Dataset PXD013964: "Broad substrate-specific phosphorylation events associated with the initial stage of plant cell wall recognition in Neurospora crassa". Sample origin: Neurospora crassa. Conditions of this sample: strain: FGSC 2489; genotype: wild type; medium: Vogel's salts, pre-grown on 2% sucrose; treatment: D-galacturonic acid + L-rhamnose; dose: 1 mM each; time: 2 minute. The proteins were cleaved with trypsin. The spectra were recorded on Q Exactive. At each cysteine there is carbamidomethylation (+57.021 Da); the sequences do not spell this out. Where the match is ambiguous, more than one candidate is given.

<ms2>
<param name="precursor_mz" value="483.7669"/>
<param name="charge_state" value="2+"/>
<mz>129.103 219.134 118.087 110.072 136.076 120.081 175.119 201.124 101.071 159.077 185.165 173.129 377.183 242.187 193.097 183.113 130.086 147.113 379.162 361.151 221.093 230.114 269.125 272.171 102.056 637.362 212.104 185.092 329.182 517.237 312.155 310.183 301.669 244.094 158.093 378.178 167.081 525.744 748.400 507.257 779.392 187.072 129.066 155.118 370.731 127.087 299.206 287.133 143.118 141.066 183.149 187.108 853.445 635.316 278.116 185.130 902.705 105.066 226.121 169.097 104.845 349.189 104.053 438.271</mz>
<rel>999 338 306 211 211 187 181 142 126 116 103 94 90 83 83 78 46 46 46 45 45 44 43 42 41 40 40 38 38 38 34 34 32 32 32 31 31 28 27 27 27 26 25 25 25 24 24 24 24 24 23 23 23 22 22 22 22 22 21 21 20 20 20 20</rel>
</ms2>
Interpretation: IKGYGTQTV
Probability correct: 0.98
Competing matches: none found
Mods: none | Elemental formula: C43H71N11O14 | From protein: Proteasome subunit beta (pcb-7, Q7S0B8) | Location: 260-268 | Protein's organism: Neurospora crassa | Observed mass: 965.519 Da | Order not shown by the fragments: Y4-Q7
What each peak is:
219.13  y2
118.09  y1
136.08  immonium Y
201.12  y2-H2O
101.07  immonium Q
242.19  b2
379.16  int GYGT
269.13  int GTQ-H2O
329.18  y3-H2O
301.67  b6-H2O++
748.40  b7
299.21  b3
287.13  int GTQ
853.45  y8
278.12  int GYG
349.19  int KGY